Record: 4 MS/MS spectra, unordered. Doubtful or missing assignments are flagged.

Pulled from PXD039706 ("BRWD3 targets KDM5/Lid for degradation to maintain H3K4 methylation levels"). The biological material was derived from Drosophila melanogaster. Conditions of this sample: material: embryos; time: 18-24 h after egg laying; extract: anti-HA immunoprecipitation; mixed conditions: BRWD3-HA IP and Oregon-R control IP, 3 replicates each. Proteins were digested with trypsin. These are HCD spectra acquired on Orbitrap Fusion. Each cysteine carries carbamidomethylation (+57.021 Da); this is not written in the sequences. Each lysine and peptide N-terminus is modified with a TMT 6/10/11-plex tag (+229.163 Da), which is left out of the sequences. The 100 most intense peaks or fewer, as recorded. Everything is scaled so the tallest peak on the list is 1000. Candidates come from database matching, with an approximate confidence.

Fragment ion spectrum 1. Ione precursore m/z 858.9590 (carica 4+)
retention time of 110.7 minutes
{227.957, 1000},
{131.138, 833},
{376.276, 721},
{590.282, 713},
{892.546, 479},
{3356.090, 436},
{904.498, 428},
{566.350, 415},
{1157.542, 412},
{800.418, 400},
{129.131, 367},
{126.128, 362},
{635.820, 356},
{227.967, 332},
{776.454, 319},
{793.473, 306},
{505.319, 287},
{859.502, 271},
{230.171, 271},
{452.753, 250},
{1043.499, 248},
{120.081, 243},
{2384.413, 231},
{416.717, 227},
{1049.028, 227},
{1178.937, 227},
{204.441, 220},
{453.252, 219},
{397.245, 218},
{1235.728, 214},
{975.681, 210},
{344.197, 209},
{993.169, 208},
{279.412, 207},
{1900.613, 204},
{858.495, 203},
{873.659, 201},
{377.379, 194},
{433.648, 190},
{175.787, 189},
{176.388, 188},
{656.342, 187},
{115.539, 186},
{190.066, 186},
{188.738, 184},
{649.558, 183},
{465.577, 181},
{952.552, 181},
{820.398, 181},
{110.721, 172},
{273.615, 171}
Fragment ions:
- 120.081: F immonium
- 126.128: reporter
- 129.131: reporter
- 131.138: reporter
- 230.171: tag ion
- 344.197: internal PFV
- 376.276: y1
- 397.245: y4²⁺
- 566.350: y2
- 590.282: b3
- 776.454: y4-NH3
- 793.473: y4
- 800.418: b5
- 892.546: y5
- 1043.499: b7
- 1157.542: b8
- 1235.728: y8
Peptide call: NMDPLNENIVSLLQGSQDPFVVNIW(kyn)K
Posterior probability: 0.40
Precursor neutral mass: 3431.807 Da

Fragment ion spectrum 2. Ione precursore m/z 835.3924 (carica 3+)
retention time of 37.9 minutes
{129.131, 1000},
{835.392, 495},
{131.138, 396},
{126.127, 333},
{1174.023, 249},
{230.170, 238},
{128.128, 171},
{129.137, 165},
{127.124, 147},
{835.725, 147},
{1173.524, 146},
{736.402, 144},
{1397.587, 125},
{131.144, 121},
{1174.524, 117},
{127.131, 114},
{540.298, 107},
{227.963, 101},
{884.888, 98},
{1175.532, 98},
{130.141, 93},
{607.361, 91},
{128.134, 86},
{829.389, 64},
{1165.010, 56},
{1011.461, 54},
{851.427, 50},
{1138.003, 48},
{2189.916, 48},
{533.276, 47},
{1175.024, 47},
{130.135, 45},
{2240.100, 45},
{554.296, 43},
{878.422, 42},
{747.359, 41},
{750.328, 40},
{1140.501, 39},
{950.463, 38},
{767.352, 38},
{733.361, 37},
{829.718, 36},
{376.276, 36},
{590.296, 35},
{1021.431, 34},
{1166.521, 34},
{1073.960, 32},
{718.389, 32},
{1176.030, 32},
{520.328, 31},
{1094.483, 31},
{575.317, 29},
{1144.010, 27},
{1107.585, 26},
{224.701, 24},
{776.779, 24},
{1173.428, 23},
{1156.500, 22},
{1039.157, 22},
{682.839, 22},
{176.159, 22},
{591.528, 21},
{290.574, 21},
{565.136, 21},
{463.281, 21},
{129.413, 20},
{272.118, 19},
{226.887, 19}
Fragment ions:
- 126.127: reporter
- 127.124: reporter
- 127.131: reporter
- 128.128: reporter
- 128.134: reporter
- 129.131: reporter
- 129.137: reporter
- 130.135: reporter
- 130.141: reporter
- 131.138: reporter
- 131.144: reporter
- 230.170: tag ion
- 376.276: y1
- 520.328: y3
- 533.276: b3
- 554.296: b6²⁺
- 565.136: internal CECD
- 575.317: internal GCK
- 590.296: b4
- 607.361: y4
- 682.839: b8²⁺
- 718.389: y5-H2O
- 736.402: y5
- 747.359: b9²⁺
- 750.328: b5
- 829.389: prec-H2O³⁺
- 829.718: prec-H2O³⁺ isotope
- 835.392: prec³⁺
- 835.725: prec³⁺ isotope
- 851.427: y6
- 884.888: b11²⁺
- 1011.461: y7
- 1021.431: b14²⁺
- 1094.483: y15²⁺
- 1107.585: b6
- 1140.501: y8
- 1397.587: y10
Peptide call: SSEGCKPCECDESGSK
Posterior probability: 0.99
Protein: Laminin subunit gamma-1 (LanB2, P15215) | Precursor neutral mass: 2503.155 Da | Specificity: one end was not made by the enzyme

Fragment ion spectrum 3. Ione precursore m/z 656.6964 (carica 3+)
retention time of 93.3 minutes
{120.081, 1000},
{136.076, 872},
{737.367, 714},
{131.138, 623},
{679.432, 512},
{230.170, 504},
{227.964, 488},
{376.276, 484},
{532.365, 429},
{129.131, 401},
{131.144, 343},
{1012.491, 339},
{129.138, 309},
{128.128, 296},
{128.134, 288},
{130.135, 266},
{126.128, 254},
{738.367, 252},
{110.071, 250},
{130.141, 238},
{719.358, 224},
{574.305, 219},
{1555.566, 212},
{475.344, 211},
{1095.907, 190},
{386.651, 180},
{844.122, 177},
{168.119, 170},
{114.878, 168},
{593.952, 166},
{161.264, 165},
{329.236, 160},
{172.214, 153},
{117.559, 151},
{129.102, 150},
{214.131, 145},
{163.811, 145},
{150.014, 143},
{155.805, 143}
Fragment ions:
- 120.081: F immonium
- 126.128: reporter
- 128.128: reporter
- 128.134: reporter
- 129.131: reporter
- 129.138: reporter
- 130.135: reporter
- 130.141: reporter
- 131.138: reporter
- 131.144: reporter
- 136.076: Y immonium
- 230.170: tag ion
- 376.276: y1
- 475.344: y2
- 532.365: y3
- 574.305: b3
- 679.432: y4
- 719.358: b4-H2O
- 737.367: b4
- 738.367: b4 isotope
- 1012.491: b6
Peptide call: QESYFQYLFGVK isolated at M+1
Posterior probability: 0.99
Protein: Xaa-Pro dipeptidase (Dip-C, Q9VG79) | Precursor neutral mass: 1967.067 Da (M+1 peak)

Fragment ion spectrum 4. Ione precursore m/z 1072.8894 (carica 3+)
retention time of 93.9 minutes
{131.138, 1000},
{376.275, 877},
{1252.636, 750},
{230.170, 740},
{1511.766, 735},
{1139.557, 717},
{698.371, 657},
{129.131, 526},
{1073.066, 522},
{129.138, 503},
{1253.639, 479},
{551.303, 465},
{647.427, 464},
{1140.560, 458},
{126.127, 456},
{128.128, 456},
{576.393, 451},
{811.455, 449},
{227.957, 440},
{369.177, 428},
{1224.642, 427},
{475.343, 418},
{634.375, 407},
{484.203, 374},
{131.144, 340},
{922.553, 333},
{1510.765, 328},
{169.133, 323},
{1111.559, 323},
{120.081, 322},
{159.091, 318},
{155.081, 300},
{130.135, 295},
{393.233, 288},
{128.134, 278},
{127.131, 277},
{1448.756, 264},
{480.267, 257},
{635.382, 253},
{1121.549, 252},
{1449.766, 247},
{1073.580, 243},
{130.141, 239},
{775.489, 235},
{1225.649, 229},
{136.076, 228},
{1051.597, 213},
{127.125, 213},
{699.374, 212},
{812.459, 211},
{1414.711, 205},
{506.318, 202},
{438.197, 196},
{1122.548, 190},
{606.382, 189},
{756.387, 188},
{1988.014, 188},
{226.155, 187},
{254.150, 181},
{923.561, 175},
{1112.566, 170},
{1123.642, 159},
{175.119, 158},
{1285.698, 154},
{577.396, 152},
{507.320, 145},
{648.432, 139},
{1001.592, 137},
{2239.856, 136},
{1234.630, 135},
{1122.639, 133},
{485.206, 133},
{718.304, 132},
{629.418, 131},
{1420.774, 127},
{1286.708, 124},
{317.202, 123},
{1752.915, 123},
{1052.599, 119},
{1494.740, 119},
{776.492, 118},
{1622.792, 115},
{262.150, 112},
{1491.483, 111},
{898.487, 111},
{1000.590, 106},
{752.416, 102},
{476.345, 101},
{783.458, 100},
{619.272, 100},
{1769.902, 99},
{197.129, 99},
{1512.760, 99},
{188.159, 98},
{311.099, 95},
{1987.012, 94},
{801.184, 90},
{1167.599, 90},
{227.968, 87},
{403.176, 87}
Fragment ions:
- 120.081: F immonium
- 126.127: reporter
- 127.125: reporter
- 127.131: reporter
- 128.128: reporter
- 128.134: reporter
- 129.131: reporter
- 129.138: reporter
- 130.135: reporter
- 130.141: reporter
- 131.138: reporter
- 131.144: reporter
- 136.076: Y immonium
- 155.081: internal PG
- 169.133: internal PV-CO
- 197.129: internal PV
- 230.170: tag ion
- 254.150: internal VPG
- 317.202: b1
- 369.177: internal PGVD
- 376.275: y1
- 475.343: y2
- 476.345: y2 isotope
- 480.267: b2
- 484.203: internal PGVDD
- 485.206: internal PGVDD isotope
- 551.303: b3
- 576.393: y3
- 577.396: y3 isotope
- 629.418: y4-H2O
- 647.427: y4
- 648.432: y4 isotope
- 698.371: b4
- 699.374: b4 isotope
- 775.489: y5
- 776.492: y5 isotope
- 783.458: a5
- 811.455: b5
- 812.459: b5 isotope
- 898.487: b6
- 922.553: y6
- 923.561: y6 isotope
- 1051.597: y7
- 1052.599: y7 isotope
- 1111.559: a9
- 1112.566: a9 isotope
- 1121.549: b9-H2O
- 1122.548: b9-H2O isotope
- 1122.639: y8
- 1123.642: y8 isotope
- 1139.557: b9
- 1140.560: b9 isotope
- 1224.642: a10
- 1225.649: a10 isotope
- 1234.630: b10-H2O
- 1252.636: b10
- 1253.639: b10 isotope
- 1285.698: y9
- 1286.708: y9 isotope
- 1420.774: a12
- 1448.756: b12
- 1449.766: b12 isotope
Peptide call: SYAFLSN(-nh3)GSLPVPGVDDYAEFQATVK
Posterior probability: 0.70
Precursor neutral mass: 3215.646 Da